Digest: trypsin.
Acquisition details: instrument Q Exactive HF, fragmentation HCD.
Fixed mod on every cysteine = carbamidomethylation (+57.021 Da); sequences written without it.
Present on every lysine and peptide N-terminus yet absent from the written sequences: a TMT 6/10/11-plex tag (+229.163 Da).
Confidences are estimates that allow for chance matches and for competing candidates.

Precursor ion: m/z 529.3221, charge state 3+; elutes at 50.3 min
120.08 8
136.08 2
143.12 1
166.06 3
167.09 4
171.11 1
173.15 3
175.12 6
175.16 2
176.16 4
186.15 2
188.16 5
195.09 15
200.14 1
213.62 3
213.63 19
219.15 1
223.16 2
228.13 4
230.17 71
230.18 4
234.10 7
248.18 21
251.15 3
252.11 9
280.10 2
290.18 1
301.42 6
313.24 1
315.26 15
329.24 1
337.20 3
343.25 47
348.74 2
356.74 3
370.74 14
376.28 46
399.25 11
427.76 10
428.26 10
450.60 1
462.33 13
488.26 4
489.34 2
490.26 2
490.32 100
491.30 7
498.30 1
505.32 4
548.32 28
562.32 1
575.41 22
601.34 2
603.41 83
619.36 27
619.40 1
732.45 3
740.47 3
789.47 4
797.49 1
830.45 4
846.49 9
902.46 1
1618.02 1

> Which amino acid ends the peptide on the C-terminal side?
K, lysine.

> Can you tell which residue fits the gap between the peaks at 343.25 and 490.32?
The spacing of 147.07 matches phenylalanine (F), whose residue mass is 147.07.

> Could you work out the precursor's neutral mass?
Applying (m/z − 1.00728) × 3 yields 1584.944 Da.

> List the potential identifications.
LFIHGGLAGDK - 99%

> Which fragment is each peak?
490.32 b2 | 603.41 b3 | 230.17 whole tag | 343.25 b1 | 376.28 y1 | 548.32 y3 | 619.36 y4 | 575.41 a3 | 195.09 internal HG | 315.26 a1 | 370.74 b4++ | 462.33 a2 | 399.25 b5++ | 428.26 b6++ 13C | 427.76 b6++ | 846.49 y7 | 252.11 internal HGG | 120.08 imm. F | 491.30 y2 | 228.13 internal GGL | 789.47 y6 | 167.09 internal HG-CO | 251.15 internal IH | 740.47 b4 | 732.45 y5 | 223.16 internal IH-CO | 143.12 internal GL-CO | 797.49 b5 | 171.11 internal GL

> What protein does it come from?
Rab9 effector protein with kelch motifs (Rabepk, Q8VCH5), residues 213 to 223.

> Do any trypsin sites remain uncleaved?
Missed cleavages: none.

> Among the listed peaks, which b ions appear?
b1, b2, b3, b4, b5 and b6.

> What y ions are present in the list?
y1, y2, y3, y4, y5, y6 and y7.